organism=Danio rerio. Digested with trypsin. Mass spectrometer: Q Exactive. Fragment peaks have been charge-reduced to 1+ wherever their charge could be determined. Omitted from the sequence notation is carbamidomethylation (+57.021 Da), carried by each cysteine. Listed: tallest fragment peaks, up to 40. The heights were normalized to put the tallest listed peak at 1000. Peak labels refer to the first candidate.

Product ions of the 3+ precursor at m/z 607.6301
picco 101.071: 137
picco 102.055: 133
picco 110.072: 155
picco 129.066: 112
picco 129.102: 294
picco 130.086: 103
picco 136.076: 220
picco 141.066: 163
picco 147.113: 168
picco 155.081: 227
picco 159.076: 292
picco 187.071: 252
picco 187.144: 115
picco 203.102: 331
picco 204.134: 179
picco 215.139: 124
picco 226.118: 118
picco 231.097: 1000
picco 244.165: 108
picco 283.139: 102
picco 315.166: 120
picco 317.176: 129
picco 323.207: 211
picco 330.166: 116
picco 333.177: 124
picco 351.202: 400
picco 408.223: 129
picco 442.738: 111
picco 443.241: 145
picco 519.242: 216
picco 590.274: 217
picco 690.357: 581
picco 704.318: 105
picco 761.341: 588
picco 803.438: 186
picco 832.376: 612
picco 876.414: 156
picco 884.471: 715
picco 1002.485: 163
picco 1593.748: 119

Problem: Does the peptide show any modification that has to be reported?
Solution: No, nothing to report.

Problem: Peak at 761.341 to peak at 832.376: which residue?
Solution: The interval measures 71.035 and matches alanine (A), residue mass 71.037.

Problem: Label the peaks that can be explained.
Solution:
147.11,y1 +K
204.13,y2 +G
333.18,y3 +E
519.24,y5 +GE
590.27,y6 +A
704.32,y7 +N
761.34,y8 +G
832.38,y9 +A
1002.49,y11 +GL
187.07,b2 +GE
876.41,b10
129.10,y1-H2O
130.09,y1-NH3
315.17,y3-H2O
159.08,a2
283.14,int(GPQ)
351.20,int(PGPV)
408.22,int(PGPVG)
101.07,immonium Q
102.06,immonium E

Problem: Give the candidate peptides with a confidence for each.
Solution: GEPGPVGPQGLAGNAGEEGK - confident, 99%